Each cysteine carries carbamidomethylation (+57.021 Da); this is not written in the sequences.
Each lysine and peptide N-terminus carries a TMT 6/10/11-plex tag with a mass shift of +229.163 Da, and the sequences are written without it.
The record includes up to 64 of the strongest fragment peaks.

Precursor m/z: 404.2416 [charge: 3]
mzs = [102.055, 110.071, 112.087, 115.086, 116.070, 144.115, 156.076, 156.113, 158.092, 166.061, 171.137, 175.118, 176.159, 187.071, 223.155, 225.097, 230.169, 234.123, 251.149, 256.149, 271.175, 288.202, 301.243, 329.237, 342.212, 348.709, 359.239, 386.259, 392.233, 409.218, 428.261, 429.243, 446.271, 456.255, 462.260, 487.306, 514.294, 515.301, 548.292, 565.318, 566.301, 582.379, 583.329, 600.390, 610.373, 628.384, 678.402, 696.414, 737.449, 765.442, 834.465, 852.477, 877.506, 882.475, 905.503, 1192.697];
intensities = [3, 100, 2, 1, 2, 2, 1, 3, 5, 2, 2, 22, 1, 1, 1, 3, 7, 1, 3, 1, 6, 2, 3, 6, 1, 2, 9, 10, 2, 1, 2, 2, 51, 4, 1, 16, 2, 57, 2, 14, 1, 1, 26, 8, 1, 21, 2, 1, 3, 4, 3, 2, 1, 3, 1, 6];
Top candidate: VGELHSALR 99%
Formula: C50[13C]4H92N15[15N]O15
Monoisotopic mass: 1209.7033 Da
Precursor error: -0.2 ppm
Intensity explained: 92%
Bond coverage: 8 of 8
Source protein: E3 ubiquitin-protein ligase TRAF7 (NEMVEDRAFT_v1g159793, A7RKK9)
Residues the ladder does not order: none
Fragment matches:
ion	m/z
imm. E	102.055
imm. H	110.071
imm. R-17	112.087
y1-17	158.092
y1	175.118
int GE	187.071
int LH-28	223.155
int HS	225.097
cleaved tag	230.169
int LH	251.149
y2-17	271.175
y2	288.202
a1	301.243
b1	329.237
y3-17	342.212
y6^2	348.709
y3	359.239
b2	386.259
int LHSA	409.218
y4-18	428.261
y4-17	429.243
y4	446.271
b7^2	462.260
a3	487.306
b3	515.301
y5-18	565.318
y5-17	566.301
y5	583.329
a4	600.390
b4-18	610.373
b4	628.384
y6-18	678.402
y6	696.414
a5	737.449
b5	765.442
b6-18	834.465
b6	852.477
y8	882.475
b7-18	905.503

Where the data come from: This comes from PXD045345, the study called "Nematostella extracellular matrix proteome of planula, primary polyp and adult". Species: Nematostella vectensis. Recorded for this sample: material: decellularized mesoglea (extracellular matrix). Digest: trypsin. Spectra were acquired on Q Exactive.